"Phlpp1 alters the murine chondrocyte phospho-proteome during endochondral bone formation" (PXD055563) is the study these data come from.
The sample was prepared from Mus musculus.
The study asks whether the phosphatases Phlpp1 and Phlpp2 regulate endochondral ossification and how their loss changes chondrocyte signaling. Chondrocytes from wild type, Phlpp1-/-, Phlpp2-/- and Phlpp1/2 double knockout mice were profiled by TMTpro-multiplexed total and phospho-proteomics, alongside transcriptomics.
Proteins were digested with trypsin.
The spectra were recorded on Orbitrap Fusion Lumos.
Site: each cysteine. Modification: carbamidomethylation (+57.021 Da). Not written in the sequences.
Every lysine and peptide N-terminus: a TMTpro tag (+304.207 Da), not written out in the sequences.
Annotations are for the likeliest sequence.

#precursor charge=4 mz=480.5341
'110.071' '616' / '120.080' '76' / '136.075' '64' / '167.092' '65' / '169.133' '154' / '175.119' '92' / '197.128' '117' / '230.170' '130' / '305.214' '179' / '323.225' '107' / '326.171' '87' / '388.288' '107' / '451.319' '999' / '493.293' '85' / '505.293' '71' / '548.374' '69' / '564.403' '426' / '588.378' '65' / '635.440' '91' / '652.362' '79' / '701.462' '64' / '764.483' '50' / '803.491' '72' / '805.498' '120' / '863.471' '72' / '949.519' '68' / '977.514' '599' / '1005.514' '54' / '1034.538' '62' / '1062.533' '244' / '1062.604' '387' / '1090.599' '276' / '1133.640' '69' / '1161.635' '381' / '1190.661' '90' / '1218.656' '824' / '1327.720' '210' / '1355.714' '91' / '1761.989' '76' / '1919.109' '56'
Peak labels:
  451.319 y1 +K
  564.403 y2 +L
  701.462 y3 +H
  863.471 b4
  977.514 b5 +N
  1090.599 b6 +I
  1161.635 b7 +A
  1218.656 b8 +G
  1355.714 b9 +H
  1327.720 y9-H2O
  949.519 a5
  1062.604 a6
  1133.640 a7
  1190.661 a8
  1919.109 precursor
  110.071 immonium H
  305.214 cleaved tag
Peptide candidates:
- RLCENIAGHLK	99%
Modified residues: only the fixed ones
Formula: C71[13C]14H145N21[15N]4O22S
Calculated mass: 1918.1068 Da
Cleavages seen: 7 of 10
Precursor neutral mass: 1918.107 Da
Stretches of unproven order: R1-E4